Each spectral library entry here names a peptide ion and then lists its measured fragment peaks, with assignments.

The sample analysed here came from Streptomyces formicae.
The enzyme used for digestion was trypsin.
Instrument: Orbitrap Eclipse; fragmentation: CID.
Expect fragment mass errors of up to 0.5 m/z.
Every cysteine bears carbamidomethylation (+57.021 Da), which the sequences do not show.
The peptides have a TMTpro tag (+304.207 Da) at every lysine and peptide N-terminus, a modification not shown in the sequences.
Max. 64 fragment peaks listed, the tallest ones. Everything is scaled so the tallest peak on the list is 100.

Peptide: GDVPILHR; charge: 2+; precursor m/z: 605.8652
230.13	6	?
232.17	5	?
272.15	4	?
376.13	8	?
447.31	6	?
451.33	26	?
461.16	12	?
477.26	82	b(2)
510.20	8	?
518.87	16	b(7)²⁺
548.28	15	a(3)
560.45	6	?
563.90	6	?
564.41	8	?
570.99	11	?
575.32	9	?
575.82	20	?
576.34	33	b(3)
579.35	12	?
579.75	17	?
580.09	7	?
581.39	6	?
587.56	5	?
587.99	9	?
591.21	12	?
591.75	10	?
596.80	37	?
597.32	53	parent-H2O²⁺
633.30	11	?
634.35	9	?
635.44	22	y(5)
647.49	5	?
658.32	7	?
663.41	8	?
734.48	97	y(6)
735.50	9	y(6) 13C
760.43	19	?
764.41	10	?
764.74	4	?
786.47	15	b(5)
827.90	4	?
829.44	6	?
829.84	7	?
830.45	5	?
835.43	16	?
899.52	21	b(6)
906.56	11	?
921.50	4	?
939.46	8	?
978.57	5	?
981.54	19	?
982.51	5	?
1036.55	25	b(7)
1037.53	7	b(7) 13C
1038.57	5	?
1049.66	16	?
1050.61	57	?
1051.60	18	?
1052.56	39	?
1053.61	48	?
1054.59	79	?
1055.59	100	?
1056.61	35	?
1083.51	6	?
Confidence: almost certain